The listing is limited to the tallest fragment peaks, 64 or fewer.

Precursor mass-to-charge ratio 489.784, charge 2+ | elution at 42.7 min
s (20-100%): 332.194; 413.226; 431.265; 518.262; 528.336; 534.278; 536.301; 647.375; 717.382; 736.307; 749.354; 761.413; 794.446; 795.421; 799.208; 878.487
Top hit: ALFISATQK 0.90
Molecular formula: C45H75N11O13
Theoretical neutral mass: 977.5546 Da
Intensity explained: 35%
Backbone bonds with an ion: 3 of 8
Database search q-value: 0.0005
From protein: GTPase HflX (hflX, A0A1J7BV49)
Taxon: Flavobacterium johnsoniae
Order not shown by the fragments: A1-L2, S5-K9
Assigned peaks:
| m/z | ion |
|---|---|
| 332.194 | b3 |
| 534.278 | y5 |
| 647.375 | y6 |
| 794.446 | y7 |

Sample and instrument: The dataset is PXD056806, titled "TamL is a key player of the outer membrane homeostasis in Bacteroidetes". Sample origin: Flavobacterium johnsoniae. Experimental condition: medium: CYE medium. Protein cleavage by trypsin. Source instrument: timsTOF Pro.